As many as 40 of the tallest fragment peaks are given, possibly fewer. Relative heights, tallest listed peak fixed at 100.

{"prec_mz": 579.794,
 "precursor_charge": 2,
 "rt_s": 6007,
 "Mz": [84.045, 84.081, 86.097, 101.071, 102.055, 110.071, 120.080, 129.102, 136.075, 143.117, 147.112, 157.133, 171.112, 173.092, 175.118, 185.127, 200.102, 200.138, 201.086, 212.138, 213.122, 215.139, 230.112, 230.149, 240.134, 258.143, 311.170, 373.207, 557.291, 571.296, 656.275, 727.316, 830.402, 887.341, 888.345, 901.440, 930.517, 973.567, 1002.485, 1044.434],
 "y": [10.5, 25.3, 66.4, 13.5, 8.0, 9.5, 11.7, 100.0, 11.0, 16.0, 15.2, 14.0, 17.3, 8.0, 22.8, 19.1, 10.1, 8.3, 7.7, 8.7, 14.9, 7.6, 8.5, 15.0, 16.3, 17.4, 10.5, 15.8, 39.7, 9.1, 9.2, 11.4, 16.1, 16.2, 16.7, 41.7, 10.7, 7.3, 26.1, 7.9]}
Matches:
1) (cam)-VTAC(cam)IPSPEK | likely
Precursor neutral mass: 1157.573 Da
Marked peaks:
84.045 imm(E-H2O)
84.081 imm(K-NH3)
86.097 imm(L/I)
102.055 imm(E)
129.102 a1
147.112 y1
173.092 int TA
230.149 a2
240.134 b2-H2O
258.143 b2
311.170 b3-H2O
373.207 y3
557.291 y5
830.402 y7
901.440 y8
1002.485 y9

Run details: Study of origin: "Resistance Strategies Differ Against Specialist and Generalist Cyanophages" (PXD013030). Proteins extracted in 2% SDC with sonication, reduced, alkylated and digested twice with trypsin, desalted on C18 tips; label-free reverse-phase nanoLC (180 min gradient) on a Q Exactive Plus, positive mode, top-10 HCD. Sample details: organism: Synechococcus; treatment: cyanophage infection. The protease here was trypsin. Dissociation method: HCD.